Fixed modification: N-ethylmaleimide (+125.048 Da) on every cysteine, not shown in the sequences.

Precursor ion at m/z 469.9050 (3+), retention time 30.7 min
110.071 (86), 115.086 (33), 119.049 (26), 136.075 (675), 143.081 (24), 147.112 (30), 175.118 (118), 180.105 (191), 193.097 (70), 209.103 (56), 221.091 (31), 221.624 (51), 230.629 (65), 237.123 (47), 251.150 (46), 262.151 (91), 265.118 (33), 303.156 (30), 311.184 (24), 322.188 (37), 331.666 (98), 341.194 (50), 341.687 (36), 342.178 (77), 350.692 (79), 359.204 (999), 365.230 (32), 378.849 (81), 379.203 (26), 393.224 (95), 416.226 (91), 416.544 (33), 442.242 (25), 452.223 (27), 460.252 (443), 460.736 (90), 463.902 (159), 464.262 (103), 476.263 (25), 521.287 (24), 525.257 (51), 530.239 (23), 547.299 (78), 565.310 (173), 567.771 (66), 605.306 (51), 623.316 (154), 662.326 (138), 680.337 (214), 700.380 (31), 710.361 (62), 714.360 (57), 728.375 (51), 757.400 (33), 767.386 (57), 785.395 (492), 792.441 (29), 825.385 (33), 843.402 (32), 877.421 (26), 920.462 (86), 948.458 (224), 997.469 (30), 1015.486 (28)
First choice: AALHATYGYTPSR (very high, 99%)
Monoisotopic mass: 1406.6943 Da | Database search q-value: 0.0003 | Precursor neutral mass: 1406.693 Da | Order not shown by the fragments: L3-H4
Interpreted peaks:
110.071 86 immonium H
115.086 33 a2
119.049 26 ?
136.075 675 immonium Y
143.081 24 b2
147.112 30 ?
175.118 118 y1
180.105 191 y3++
193.097 70 int YG-CO
209.103 56 int HA
221.091 31 int YG
221.624 51 y4-H2O++
230.629 65 y4++
237.123 47 int TY-CO
251.150 46 int LH
262.151 91 y2
265.118 33 int TY
303.156 30 y5-H2O++
311.184 24 ?
322.188 37 int ALH
331.666 98 y6-H2O++
341.194 50 y3-H2O
341.687 36 ?
342.178 77 y3-NH3
350.692 79 ?
359.204 999 y3
365.230 32 a4
378.849 81 ?
379.203 26 ?
393.224 95 b4
416.226 91 ?
416.544 33 ?
442.242 25 y4-H2O
452.223 27 ?
460.252 443 y4
460.736 90 ?
463.902 159 parent-H2O+++
464.262 103 b5
476.263 25 ?
521.287 24 ?
525.257 51 b10++
530.239 23 ?
547.299 78 b6-H2O
565.310 173 b6
567.771 66 y10-H2O++
605.306 51 y5-H2O
623.316 154 y5
662.326 138 y6-H2O
680.337 214 y6
700.380 31 a7
710.361 62 b7-H2O
714.360 57 ?
728.375 51 b7
757.400 33 a8
767.386 57 b8-H2O
785.395 492 b8
792.441 29 ?
825.385 33 y7-H2O
843.402 32 y7
877.421 26 ?
920.462 86 a9
948.458 224 b9
997.469 30 y9-H2O
1015.486 28 y9

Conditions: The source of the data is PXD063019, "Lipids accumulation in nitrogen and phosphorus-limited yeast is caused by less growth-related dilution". The study covers Yarrowia lipolytica and Rhodotorula toruloides. The sample: strain: IFO0880; material: cells; method: label-free data-dependent acquisition, Orbitrap Fusion Lumos. The peptides come from proteins digested with trypsin. The experiment used HCD for fragmentation.